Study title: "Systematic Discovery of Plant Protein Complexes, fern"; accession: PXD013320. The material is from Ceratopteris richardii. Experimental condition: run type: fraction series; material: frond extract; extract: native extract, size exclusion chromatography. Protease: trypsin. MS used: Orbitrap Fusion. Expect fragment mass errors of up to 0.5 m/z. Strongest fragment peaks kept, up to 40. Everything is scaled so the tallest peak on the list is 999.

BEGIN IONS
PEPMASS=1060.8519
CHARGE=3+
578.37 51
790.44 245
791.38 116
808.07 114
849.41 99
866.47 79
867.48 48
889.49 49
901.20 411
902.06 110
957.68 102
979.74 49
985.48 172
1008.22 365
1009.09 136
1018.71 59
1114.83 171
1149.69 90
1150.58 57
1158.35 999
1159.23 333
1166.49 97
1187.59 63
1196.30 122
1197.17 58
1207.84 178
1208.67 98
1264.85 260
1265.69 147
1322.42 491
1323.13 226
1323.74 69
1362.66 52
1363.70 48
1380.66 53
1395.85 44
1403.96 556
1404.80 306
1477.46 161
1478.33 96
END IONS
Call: AGVFYDNVSNVTIWGNHSTTQVPDFVNAK [almost certain, 99%]
PTMs: none | Elemental formula: C143H210N38O45 | Matched intensity: 72% | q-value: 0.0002 | Residues whose order the peaks leave open: A1-V3, N10-V11, G15-Q21, P23-D24, F25-K29
Explained peaks: 1158.35 is y21++, 1403.96 is y25++, 1322.42 is y24++, 901.20 is y16++, 1008.22 is y18++, 1264.85 is y23++, 790.44 is y7, 1207.84 is y22++, 985.48 is y26+++, 1114.83 is y20++, 1477.46 is y26++, 1196.30 is b22++, 791.38 is y7 M+1, 808.07 is y15++, 957.68 is y17++, 849.41 is b8-NH3, 1166.49 is b11, 866.47 is b8, 1380.66 is b13, 1362.66 is b13-H2O, 578.37 is y5, 889.49 is y8, 867.48 is b8 M+1